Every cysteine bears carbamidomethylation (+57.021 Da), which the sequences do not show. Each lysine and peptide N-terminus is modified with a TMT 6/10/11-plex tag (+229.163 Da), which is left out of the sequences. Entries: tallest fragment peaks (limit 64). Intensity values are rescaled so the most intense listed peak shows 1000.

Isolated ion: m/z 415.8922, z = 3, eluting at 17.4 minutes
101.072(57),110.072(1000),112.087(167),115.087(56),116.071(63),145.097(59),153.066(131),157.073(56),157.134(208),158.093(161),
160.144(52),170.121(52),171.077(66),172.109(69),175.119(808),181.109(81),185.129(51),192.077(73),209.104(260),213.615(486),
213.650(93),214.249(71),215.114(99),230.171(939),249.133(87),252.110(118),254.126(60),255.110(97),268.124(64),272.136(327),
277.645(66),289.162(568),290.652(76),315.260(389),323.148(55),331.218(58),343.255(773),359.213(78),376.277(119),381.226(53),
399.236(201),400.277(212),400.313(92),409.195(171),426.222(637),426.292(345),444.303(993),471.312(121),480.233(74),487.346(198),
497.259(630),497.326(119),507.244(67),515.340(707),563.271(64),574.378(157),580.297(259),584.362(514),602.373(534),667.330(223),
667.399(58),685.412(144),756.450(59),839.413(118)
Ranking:
  ITASM[Oxidation]AHNR | 99%
Intensity explained: 82% | Backbone bonds with an ion: 8 of 8 | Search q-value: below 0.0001 | Source protein: Band 3 anion transport protein (Slc4a1, P04919) | Organism: Mus musculus | Measured neutral mass: 1244.655 Da | Order taken from the database: none
Assigned peaks:
101.072(57) unassigned,110.072(1000) imm(H),112.087(167) imm(R-NH3),115.087(56) unassigned,116.071(63) unassigned,145.097(59) unassigned,153.066(131) unassigned,157.073(56) unassigned,157.134(208) unassigned,158.093(161) y1-NH3,
160.144(52) unassigned,170.121(52) unassigned,171.077(66) unassigned,172.109(69) unassigned,175.119(808) y1,181.109(81) int(AH-CO),185.129(51) unassigned,192.077(73) unassigned,209.104(260) int(AH),213.615(486) y3²⁺,
213.650(93) unassigned,214.249(71) unassigned,215.114(99) unassigned,230.171(939) whole tag,249.133(87) y4²⁺,252.110(118) int(HN),254.126(60) unassigned,255.110(97) unassigned,268.124(64) unassigned,272.136(327) y2-NH3,
277.645(66) unassigned,289.162(568) y2,290.652(76) unassigned,315.260(389) a1,323.148(55) int(AHN),331.218(58) unassigned,343.255(773) b1,359.213(78) unassigned,376.277(119) unassigned,381.226(53) unassigned,
399.236(201) unassigned,400.277(212) unassigned,400.313(92) unassigned,409.195(171) y3-NH3,426.222(637) y3,426.292(345) b2-H2O,444.303(993) b2,471.312(121) unassigned,480.233(74) y4-NH3,487.346(198) a3,
497.259(630) y4,497.326(119) b3-H2O,507.244(67) unassigned,515.340(707) b3,563.271(64) unassigned,574.378(157) a4,580.297(259) y5-CH4SO,584.362(514) b4-H2O,602.373(534) b4,667.330(223) y6-CH4SO,
667.399(58) unassigned,685.412(144) b5-CH4SO,756.450(59) b6-CH4SO,839.413(118) y8-CH4SO

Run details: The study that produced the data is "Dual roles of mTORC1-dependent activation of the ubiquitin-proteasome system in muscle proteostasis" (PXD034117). The sample originates from Mus musculus. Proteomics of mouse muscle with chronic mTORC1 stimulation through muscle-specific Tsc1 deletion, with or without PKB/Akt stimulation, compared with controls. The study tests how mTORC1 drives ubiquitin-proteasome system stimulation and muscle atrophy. The sample: material: skeletal muscle. The protease used was trypsin. The measurements were made on Q Exactive HF.